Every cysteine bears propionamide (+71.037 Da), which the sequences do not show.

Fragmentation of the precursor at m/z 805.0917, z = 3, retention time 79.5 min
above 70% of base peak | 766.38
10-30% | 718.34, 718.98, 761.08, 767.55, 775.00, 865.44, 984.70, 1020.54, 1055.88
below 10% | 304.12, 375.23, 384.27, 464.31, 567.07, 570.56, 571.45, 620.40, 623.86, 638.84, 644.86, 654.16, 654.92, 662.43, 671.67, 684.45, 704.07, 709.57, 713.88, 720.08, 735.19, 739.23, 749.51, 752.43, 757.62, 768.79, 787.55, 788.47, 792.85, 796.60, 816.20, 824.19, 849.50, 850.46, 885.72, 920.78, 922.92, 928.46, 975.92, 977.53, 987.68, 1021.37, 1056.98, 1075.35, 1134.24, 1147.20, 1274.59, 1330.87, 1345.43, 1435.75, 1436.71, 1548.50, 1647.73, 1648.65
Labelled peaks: {"b2": 304.12, "b3": 375.23, "b13-H2O²⁺ or b13-NH3²⁺": 709.57, "b13²⁺": 718.34, "y7": 766.38, "y7 isotope": 767.55, "b14²⁺": 775.00, "b15²⁺": 824.19, "y15²⁺": 849.50, "y8": 865.44, "y18²⁺": 984.70, "b19²⁺ or y19²⁺": 1020.54, "y20²⁺": 1055.88, "b21²⁺": 1134.24, "b14": 1548.50, "b15": 1647.73, "b15 isotope": 1648.65}
Peptide: CEAAQAAGRFDDEIVPVPVKVK
Assignment confidence: 0.99
Theoretical neutral mass: 2412.2471 Da
Explained intensity: 56%
Bonds covered: 8 of 21
Protein's organism: Eubacterium maltosivorans
Neutral mass: 2412.253 Da
Order not shown by the fragments: C1-E2, Q5-A7, G8-E13, P16-V21

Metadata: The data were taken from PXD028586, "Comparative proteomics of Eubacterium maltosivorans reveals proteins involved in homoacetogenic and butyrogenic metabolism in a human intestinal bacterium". The sample was taken from Eubacterium maltosivorans. Recorded for this sample: material: cells; time: late exponential phase. The protease used was trypsin. Fragmentation: CID; instrument: LTQ Orbitrap. Fragment masses are of low resolution, good to about 0.5 m/z.